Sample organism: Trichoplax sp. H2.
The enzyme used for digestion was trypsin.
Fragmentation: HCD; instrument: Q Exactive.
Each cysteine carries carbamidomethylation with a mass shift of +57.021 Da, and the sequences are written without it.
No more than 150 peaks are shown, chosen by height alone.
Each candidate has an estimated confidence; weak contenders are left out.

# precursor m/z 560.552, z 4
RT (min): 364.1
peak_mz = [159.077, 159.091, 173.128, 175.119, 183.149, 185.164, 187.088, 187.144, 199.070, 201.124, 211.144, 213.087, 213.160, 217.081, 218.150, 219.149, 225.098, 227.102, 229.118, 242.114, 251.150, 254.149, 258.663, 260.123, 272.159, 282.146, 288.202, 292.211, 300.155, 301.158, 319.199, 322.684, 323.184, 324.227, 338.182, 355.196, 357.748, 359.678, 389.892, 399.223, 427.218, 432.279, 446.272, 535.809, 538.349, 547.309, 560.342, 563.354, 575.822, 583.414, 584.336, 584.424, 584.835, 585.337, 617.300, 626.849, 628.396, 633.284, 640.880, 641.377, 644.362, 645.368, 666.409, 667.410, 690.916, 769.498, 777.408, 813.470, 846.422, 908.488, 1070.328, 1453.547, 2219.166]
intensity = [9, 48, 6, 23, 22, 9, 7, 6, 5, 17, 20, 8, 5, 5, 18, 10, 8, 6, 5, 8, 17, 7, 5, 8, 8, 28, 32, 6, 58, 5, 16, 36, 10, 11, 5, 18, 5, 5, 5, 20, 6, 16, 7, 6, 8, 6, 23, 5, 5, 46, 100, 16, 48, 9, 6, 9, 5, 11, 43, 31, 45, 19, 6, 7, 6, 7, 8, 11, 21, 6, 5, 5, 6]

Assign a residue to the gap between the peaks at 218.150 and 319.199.
Taking the difference yields 101.049, in agreement with threonine (T), residue mass 101.048.

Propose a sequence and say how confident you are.
TGTLKEFKEFVISDPDITAK
ID confidence: 0.99

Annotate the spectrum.
| m/z | ion |
|---|---|
| 644.362 | y6 |
| 322.684 | y6++ |
| 846.422 | y8 |
| 645.368 | y6 iso1 |
| 218.150 | y2 |
| 355.196 | b4-H2O |
| 251.150 | b5++ |
| 201.124 | y2-NH3 |
| 319.199 | y3 |
| 432.279 | y4 |
| 323.184 | y6++ iso1 |
| 159.077 | b2 |
| 260.123 | b3 |
| 777.408 | b7 |
| 272.159 | internal GTL |
| 242.114 | b3-H2O |
| 254.149 | internal GTL-H2O |
| 427.218 | internal PDIT |
| 547.309 | y5 |

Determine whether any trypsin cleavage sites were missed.
The missed-cleavage count is 2, with no cut after K5 and K8.

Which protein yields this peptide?
glycine hydroxymethyltransferase (TRIADDRAFT_53932, B3RMF1, Trichoplax adhaerens), residues 491 to 510.

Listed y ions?
y2, y3, y4, y5, y6 and y8.

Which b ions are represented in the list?
b2, b3, b5 and b7.